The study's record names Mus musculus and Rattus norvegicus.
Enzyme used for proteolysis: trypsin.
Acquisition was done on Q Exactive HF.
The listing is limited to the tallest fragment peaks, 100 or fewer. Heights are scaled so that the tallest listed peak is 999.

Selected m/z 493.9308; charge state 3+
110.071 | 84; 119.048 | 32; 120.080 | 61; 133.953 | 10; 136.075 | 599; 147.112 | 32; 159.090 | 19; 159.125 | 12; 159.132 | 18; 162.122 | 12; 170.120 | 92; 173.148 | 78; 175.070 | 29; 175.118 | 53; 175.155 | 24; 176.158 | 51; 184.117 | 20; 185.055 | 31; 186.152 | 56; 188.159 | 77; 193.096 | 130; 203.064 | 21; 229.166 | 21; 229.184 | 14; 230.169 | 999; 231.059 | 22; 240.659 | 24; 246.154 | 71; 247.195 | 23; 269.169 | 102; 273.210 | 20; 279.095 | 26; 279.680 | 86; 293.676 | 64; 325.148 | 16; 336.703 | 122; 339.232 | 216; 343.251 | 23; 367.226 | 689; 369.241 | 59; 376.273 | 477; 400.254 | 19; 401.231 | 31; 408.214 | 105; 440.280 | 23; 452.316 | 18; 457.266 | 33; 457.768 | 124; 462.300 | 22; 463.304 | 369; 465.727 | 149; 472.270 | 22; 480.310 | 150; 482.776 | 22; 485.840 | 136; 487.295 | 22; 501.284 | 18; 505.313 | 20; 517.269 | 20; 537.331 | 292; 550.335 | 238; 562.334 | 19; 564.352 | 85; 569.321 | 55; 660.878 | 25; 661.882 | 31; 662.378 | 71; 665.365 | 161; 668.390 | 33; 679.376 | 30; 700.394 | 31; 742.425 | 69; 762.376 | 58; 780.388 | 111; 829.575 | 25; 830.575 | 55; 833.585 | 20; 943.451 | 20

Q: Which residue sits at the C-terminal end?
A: That is lysine (K).

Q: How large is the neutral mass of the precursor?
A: Applying (m/z − 1.00728) × 3 yields 1478.771 Da.

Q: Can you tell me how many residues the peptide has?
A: Number of residues: 9.

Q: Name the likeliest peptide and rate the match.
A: (+229.16)-HIGYDDSSK(+229.16) (99%)

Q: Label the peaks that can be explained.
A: y1 at 376.27, y2 at 463.30, y3 at 550.34, y4 at 665.37, y5 at 780.39, y6 at 943.45, b1 at 367.23, b1++ at 184.12, b2 at 480.31, b2++ at 240.66, b3 at 537.33, b3++ at 269.17, b4 at 700.39, b5++ at 408.21, b6++ at 465.73, y5-H2O at 762.38, b2-H2O at 462.30, a1 at 339.23, a2 at 452.32, internal-SS at 175.07, internal-DS-H2O at 185.06, internal-DS at 203.06, internal-DD at 231.06, internal-YD at 279.10, imm(H) at 110.07, imm(Y) at 136.08, intact tag at 230.17

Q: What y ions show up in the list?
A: y1, y2, y3, y4, y5 and y6.